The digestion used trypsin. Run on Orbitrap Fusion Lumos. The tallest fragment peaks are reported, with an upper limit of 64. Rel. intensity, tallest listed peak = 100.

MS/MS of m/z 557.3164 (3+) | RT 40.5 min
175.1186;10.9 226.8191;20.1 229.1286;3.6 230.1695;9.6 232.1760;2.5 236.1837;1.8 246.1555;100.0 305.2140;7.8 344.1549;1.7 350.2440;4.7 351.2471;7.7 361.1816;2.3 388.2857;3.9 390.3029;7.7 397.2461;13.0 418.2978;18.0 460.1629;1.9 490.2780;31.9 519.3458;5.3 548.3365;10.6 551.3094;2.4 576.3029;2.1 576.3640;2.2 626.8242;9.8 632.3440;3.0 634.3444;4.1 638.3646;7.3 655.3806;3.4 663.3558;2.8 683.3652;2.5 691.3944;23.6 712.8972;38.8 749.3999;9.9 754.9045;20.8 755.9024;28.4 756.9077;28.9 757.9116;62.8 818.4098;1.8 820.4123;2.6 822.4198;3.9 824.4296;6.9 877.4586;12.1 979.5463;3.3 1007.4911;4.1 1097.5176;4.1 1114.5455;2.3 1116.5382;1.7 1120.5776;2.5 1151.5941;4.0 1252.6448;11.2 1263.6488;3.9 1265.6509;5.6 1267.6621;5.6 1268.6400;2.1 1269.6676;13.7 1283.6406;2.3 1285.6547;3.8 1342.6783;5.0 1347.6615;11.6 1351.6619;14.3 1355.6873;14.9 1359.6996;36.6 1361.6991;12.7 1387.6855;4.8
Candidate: [TMTpro]-ITGDADK[TMTpro]DAR
P(correct): 99%
Modifications: a TMTpro tag on the N-terminus and a TMTpro tag on K7; Formula: C58[13C]14H122N16[15N]4O24; Explained intensity: 46%; Backbone bonds with an ion: 8 of 9; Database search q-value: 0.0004; Order taken from the database: A5-D6
Labelled peaks: 175.1186 y1, 229.1286 y2-NH3, 246.1555 y2, 305.2140 whole tag, 344.1549 y3-NH3, 361.1816 y3, 390.3029 a1, 397.2461 y4²⁺, 418.2978 b1, 490.2780 y6²⁺, 519.3458 b2, 548.3365 internal DK[TMTpro], 551.3094 p-H2O³⁺, 576.3029 y8²⁺, 576.3640 b3, 626.8242 y9²⁺, 655.3806 b7²⁺, 691.3944 b4, 712.8972 b8²⁺, 877.4586 b6, 979.5463 y6, 1151.5941 y8, 1252.6448 y9